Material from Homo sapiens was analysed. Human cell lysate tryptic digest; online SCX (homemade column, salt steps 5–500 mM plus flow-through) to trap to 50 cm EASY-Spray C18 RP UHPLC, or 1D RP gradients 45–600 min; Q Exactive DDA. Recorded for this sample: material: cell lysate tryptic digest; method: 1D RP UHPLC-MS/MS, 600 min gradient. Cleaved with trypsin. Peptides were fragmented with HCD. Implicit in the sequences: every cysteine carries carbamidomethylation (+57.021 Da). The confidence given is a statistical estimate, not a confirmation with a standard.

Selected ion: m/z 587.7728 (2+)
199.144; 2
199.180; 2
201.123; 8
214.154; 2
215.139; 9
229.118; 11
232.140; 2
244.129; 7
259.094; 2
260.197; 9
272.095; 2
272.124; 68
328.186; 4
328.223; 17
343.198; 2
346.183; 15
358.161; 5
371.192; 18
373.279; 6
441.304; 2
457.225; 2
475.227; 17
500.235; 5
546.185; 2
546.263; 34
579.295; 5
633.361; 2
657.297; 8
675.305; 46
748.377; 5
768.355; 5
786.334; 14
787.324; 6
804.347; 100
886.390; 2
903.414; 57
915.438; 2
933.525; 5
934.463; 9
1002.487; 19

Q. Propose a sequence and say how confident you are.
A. (+43.01)-EVVEEAENGR
Chance of being right: 99%

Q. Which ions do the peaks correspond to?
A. 804.35 y(7); 272.12 b(2); 903.41 y(8); 675.31 y(6); 546.26 y(5); 1002.49 y(9); 371.19 b(3); 475.23 y(4); 346.18 y(3); 786.33 y(7)-H2O; 229.12 internal-VE; 201.12 internal-VE-CO; 657.30 y(6)-H2O; 244.13 a(2); 787.32 y(7)-NH3; 500.24 b(4); 358.16 internal-VEE; 328.19 internal-VVE; 886.39 y(8)-NH3; 343.20 a(3); 232.14 y(2); 199.14 internal-VV; 259.09 internal-EE

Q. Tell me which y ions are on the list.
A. y2, y3, y4, y5, y6, y7, y8 and y9.